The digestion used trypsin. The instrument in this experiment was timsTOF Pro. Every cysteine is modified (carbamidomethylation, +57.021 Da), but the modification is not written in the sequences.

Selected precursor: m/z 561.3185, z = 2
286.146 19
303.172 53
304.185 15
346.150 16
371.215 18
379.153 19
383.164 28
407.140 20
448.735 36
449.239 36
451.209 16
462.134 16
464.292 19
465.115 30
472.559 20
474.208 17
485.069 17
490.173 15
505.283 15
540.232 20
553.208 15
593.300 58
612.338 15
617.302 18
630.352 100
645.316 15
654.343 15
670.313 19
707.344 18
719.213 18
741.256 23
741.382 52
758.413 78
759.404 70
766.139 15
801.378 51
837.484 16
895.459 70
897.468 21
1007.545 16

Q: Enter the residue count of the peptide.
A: 9 residues long.

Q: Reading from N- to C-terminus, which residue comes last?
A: Arginine, R.

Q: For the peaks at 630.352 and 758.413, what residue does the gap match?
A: The gap equals 128.061 and corresponds to glutamine (Q), which has a residue mass of 128.059.

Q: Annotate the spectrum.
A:
303.172 y2
630.352 y5
758.413 y6
895.459 y7
286.146 y2-NH3
612.338 y5-H2O
741.382 y6-NH3

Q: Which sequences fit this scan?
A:
  ILHQLVDQR - 0.95